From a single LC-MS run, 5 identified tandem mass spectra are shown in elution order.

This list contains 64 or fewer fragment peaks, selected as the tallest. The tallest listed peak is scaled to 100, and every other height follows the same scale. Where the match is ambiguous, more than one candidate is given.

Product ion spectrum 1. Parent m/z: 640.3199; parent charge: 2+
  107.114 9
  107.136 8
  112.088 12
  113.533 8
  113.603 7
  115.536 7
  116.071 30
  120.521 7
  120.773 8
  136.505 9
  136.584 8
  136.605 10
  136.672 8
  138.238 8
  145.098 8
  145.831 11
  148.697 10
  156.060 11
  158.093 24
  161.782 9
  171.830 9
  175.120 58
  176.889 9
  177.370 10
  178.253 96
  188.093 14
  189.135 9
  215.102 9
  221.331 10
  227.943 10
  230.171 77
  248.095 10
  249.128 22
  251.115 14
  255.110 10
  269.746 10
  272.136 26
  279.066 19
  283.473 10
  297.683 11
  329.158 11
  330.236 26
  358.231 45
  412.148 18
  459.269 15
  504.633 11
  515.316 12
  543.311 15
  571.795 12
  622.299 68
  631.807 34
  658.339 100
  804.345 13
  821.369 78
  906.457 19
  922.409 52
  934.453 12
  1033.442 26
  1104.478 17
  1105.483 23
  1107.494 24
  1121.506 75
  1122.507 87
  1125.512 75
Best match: [+229.1629]-QGQDM[+31.9898]IGNR
Est. probability: 90%
Elemental formula: C47[13C]4H87N16[15N]O19S
Protein's organism: Desulfitobacterium hafniense
Neutral mass: 1278.625 Da
Residues the ladder does not order: G2-Q3, G7-N8
Peak annotations: 112.088 Imm-R-17, 158.093 y1-17, 175.120 y1, 230.171 tag ion, 272.136 y2-17, 329.158 y3-17, 330.236 a1, 358.231 b1, 459.269 y4, 515.316 a3, 543.311 b3, 622.299 y5, 631.807 parent-17^2, 658.339 b4, 804.345 b5-17, 821.369 b5, 906.457 a6, 922.409 y8, 934.453 b6

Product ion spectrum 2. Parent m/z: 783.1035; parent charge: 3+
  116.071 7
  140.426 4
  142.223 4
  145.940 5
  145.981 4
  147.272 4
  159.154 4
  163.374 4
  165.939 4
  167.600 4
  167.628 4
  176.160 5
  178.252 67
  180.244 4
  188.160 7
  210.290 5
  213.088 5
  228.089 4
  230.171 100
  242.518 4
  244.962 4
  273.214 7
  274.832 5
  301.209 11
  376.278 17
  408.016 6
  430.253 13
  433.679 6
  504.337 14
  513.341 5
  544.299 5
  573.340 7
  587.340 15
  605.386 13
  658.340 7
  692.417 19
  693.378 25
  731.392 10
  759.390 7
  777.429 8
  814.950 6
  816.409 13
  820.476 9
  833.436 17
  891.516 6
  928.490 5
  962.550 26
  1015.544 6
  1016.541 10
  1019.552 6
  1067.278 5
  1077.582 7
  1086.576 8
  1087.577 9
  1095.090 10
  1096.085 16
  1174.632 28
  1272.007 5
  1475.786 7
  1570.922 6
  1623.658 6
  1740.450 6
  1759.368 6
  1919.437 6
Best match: [+229.1629]-AQ[+0.9840]NNTGK[+229.1629]PDAAQSTQK[+229.1629]
Est. probability: 95%
Elemental formula: C90[13C]12H170N25[15N]3O34
Protein's organism: Desulfitobacterium hafniense
Neutral mass: 2346.289 Da
Residues the ladder does not order: none
Peak annotations: 230.171 tag ion, 273.214 a1, 301.209 b1, 376.278 y1, 430.253 b2, 504.337 y2, 544.299 b3, 587.340 b7^2, 605.386 y3, 658.340 b4, 692.417 y4, 693.378 b9^2, 731.392 a5, 759.390 b5, 777.429 parent-17^3, 816.409 b6, 820.476 y5, 891.516 y6, 962.550 y7, 1015.544 y15-17^2, 1077.582 y8, 1174.632 y9

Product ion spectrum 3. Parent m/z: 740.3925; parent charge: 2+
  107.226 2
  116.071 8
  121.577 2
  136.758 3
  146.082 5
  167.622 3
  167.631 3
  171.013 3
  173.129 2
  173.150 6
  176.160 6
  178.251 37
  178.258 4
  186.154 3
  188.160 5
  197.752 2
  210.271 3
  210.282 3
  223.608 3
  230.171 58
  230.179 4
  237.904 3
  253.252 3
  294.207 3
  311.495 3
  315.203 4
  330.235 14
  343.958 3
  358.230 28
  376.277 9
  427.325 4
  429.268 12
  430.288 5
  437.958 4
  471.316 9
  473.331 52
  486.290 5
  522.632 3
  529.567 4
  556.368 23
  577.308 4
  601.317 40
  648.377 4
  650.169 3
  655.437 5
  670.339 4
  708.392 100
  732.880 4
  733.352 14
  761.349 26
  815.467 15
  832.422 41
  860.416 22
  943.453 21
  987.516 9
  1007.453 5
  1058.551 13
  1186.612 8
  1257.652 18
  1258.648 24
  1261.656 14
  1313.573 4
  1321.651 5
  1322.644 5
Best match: [+229.1629]-QAGDC[+57.0215]VM[+15.9949]PK[+229.1629]
Est. probability: 99%
Elemental formula: C56[13C]8H108N14[15N]2O19S2
Protein's organism: Desulfitobacterium hafniense
Neutral mass: 1478.770 Da
Residues the ladder does not order: none
Peak annotations: 230.171 tag ion, 330.235 a1, 358.230 b1, 376.277 y1, 429.268 b2, 473.331 y2, 486.290 b3, 556.368 y3-64, 601.317 b4, 655.437 y4-64, 708.392 parent-64^2, 733.352 a5, 761.349 b5, 815.467 y5-64, 832.422 a6, 860.416 b6, 943.453 b7-64, 987.516 y7-64, 1007.453 b7, 1058.551 y8-64

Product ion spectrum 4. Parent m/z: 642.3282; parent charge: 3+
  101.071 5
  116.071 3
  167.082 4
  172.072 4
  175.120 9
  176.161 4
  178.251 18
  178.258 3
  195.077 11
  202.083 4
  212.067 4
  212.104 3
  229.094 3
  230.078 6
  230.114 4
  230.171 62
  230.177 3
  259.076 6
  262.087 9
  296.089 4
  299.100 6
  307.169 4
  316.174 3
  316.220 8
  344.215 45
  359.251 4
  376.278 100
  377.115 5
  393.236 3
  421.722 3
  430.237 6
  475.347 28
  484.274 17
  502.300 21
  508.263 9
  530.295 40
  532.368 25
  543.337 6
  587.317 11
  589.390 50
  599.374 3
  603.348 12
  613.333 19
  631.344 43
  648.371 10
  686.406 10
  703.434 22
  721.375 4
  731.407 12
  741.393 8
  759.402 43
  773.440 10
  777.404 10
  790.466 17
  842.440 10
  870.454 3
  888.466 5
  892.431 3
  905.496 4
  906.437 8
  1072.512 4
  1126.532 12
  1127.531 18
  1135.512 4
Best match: [+229.1629]-NWTQM[+15.9949]NDSNGGVK[+229.1629]
Est. probability: 99%
Elemental formula: C75[13C]8H131N21[15N]2O27S
Protein's organism: Desulfitobacterium hafniense
Neutral mass: 1923.963 Da
Residues the ladder does not order: none
Peak annotations: 101.071 Imm-Q, 172.072 int(NG), 202.083 int(SN), 212.104 int(TQ-18), 229.094 int(NGG), 230.078 int(ND), 230.114 int(TQ), 230.171 tag ion, 262.087 int(M[+15.9949]N), 316.220 a1, 344.215 b1, 359.251 y1-17, 376.278 y1, 377.115 int(M[+15.9949]ND), 475.347 y2, 502.300 a2, 530.295 b2, 532.368 y3, 589.390 y4, 603.348 a3, 613.333 b3-18, 631.344 b3, 686.406 y5-17, 703.434 y5, 731.407 a4, 741.393 b4-18, 759.402 b4, 773.440 y6-17, 790.466 y6, 842.440 b5-64, 888.466 y7-17, 905.496 y7, 906.437 b5, 1135.512 b7

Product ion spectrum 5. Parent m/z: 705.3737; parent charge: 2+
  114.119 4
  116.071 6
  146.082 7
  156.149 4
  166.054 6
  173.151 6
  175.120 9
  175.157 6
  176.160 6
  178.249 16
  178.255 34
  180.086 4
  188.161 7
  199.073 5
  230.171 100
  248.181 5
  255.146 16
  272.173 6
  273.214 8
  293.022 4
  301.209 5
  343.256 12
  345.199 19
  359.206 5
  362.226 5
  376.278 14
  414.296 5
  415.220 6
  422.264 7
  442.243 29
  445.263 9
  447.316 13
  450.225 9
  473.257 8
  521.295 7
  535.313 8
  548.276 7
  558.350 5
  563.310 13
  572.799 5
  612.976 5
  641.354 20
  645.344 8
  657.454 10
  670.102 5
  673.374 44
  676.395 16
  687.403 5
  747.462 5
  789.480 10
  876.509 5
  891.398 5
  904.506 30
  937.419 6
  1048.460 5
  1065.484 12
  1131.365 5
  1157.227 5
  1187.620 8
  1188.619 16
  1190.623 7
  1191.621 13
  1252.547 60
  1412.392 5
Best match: [+229.1629]-M[+31.9898]GLLLDM[+15.9949]SPR
Est. probability: 90%
Elemental formula: C56[13C]4H105N14[15N]O19S2
Protein's organism: Desulfitobacterium hafniense
Neutral mass: 1408.733 Da
Residues the ladder does not order: M1-G2
Peak annotations: 175.120 y1, 230.171 tag ion, 255.146 y2-17, 272.173 y2, 359.206 y3, 415.220 y7-18^2, 442.243 y4-64, 450.225 b2, 535.313 a3, 563.310 b3, 673.374 parent-64^2, 676.395 b4, 789.480 b5, 876.509 a6, 904.506 b6

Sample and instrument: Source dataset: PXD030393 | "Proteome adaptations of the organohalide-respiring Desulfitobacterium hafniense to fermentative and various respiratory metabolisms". The biological material was derived from Desulfitobacterium hafniense DCB-2. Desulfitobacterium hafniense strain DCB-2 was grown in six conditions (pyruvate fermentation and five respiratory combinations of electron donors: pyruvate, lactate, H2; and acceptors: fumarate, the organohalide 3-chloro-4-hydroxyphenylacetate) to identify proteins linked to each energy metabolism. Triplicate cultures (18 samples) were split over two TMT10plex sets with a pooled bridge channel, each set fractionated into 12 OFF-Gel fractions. Sample conditions: strain: DCB-2; material: cells; extract: OFF-Gel peptide fraction; fraction: 06. The protein sample was treated with trypsin for digestion. Setup: Orbitrap Fusion Lumos, HCD.